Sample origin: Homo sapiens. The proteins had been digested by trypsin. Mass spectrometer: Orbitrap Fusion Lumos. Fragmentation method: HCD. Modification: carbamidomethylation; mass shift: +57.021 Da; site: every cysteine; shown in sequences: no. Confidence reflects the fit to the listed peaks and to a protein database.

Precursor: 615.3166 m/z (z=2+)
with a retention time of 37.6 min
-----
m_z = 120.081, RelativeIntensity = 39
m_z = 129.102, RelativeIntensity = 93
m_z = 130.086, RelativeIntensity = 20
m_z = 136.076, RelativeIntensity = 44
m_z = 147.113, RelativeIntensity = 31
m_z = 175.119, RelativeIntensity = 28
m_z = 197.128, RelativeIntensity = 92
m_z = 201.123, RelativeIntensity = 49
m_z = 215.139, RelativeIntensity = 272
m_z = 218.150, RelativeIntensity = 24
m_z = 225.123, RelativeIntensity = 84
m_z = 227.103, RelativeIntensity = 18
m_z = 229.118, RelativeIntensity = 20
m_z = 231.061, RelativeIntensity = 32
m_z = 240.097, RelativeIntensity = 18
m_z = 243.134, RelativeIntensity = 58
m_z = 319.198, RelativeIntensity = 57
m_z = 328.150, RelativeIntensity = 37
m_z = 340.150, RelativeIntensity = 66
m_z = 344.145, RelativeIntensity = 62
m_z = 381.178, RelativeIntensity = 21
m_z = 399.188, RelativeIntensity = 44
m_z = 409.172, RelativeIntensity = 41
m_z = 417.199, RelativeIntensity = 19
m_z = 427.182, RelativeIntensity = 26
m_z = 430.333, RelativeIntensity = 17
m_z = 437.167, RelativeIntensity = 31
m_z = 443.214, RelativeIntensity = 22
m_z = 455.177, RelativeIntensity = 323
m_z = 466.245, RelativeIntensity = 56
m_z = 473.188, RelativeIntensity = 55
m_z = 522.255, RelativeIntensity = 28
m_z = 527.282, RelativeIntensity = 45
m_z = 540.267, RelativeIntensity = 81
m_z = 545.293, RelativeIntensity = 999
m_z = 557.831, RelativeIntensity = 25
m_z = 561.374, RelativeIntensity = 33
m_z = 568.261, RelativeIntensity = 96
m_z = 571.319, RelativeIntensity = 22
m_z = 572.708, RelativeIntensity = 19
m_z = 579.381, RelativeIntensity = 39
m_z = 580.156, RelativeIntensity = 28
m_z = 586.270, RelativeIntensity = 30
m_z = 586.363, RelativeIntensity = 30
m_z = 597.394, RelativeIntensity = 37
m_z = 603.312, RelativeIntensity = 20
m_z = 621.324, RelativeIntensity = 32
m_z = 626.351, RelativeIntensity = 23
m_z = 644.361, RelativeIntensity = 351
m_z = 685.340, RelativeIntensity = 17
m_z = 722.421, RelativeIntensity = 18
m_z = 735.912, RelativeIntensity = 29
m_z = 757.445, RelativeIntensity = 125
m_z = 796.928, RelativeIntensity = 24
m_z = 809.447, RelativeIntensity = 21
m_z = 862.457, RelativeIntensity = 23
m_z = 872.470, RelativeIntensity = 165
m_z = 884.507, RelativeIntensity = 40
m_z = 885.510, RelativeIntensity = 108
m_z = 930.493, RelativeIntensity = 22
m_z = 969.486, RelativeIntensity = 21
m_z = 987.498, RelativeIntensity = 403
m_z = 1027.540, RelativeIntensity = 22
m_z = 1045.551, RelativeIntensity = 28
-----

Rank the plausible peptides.
#1 ELDDLVPETAK (very high, 99%)

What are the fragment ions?
129.102 y1-H2O+, 130.086 y1-NH3+, 147.113 y1+, 197.128 VP internal, 201.123 y2-NH3+, 215.139 a2+, 218.150 y2+, 225.123 b2-H2O+, 227.103 PE internal, 229.118 LD internal, 231.061 DD internal, 243.134 b2+, 319.198 y3+, 328.150 PET internal, 340.150 b3-H2O+, 344.145 LDD internal, 399.188 PETA internal, 443.214 DDLV internal, 455.177 b4-H2O+, 473.188 b4+, 527.282 y5-H2O+, 545.293 y5+, 568.261 b5-H2O+, 586.270 b5+, 626.351 y6-H2O+, 644.361 y6+, 685.340 b6+, 757.445 y7+, 872.470 y8+, 969.486 y9-H2O+, 987.498 y9+

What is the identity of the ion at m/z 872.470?
m/z 872.470 is y8+: the last 8 residues (DLVPETAK), charge 1+.

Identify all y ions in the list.
y1, y2, y3, y5, y6, y7, y8 and y9.

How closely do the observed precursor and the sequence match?
The deviation from the calculated m/z of 615.3166 is 0.0 ppm.

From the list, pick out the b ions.
b2, b4, b5 and b6.